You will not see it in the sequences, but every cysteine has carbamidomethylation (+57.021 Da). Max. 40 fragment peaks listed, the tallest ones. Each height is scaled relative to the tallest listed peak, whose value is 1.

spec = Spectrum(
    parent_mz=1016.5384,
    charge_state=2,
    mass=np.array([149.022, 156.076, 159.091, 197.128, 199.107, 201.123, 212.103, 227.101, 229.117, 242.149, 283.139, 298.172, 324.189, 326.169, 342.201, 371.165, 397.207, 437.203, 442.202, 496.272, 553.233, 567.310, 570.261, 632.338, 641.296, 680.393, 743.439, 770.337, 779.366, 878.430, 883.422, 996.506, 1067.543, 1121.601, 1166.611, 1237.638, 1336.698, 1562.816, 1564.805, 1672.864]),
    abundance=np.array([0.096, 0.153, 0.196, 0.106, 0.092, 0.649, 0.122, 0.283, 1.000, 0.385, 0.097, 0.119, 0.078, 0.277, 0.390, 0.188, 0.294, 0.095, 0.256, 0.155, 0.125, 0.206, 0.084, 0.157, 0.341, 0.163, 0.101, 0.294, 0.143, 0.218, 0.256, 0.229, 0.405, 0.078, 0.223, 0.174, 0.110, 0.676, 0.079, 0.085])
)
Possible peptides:
  DLLQPEVAVALLEAQAGTGH (near certain, 99%)
Monoisotopic mass: 2031.0637 Da; Precursor mass error: -0.7 ppm; Intensity explained: 80%; Bond coverage: 15 of 19; Cleavage: one end was not made by the enzyme; Residues whose order the peaks leave open: D1-L2, E6-V7, G17-G19
Labelled peaks: 156.076 (y1) | 371.165 (y4) | 442.202 (y5) | 570.261 (y6) | 641.296 (y7) | 770.337 (y8) | 883.422 (y9) | 996.506 (y10) | 1067.543 (y11) | 1166.611 (y12) | 1237.638 (y13) | 1562.816 (y16) | 229.117 (b2) | 342.201 (b3) | 567.310 (b5) | 553.233 (y6-NH3) | 1672.864 (y17-H2O) | 324.189 (b3-H2O) | 201.123 (a2) | 199.107 (int PE-CO) | 227.101 (int PE) | 242.149 (int LQ) | 326.169 (int PEV) | 397.207 (int PEVA) | 496.272 (int PEVAV)

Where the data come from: Sample organism: Rattus norvegicus. Sample conditions: material: bone marrow mesenchymal stem cells (lysate); pull-down: anti-IPO7 antibody; extract: immunoprecipitate. Protease: trypsin. Instrument = Q Exactive. The peak lists were processed by MaxQuant, which moves fragments of known charge to their 1+ m/z.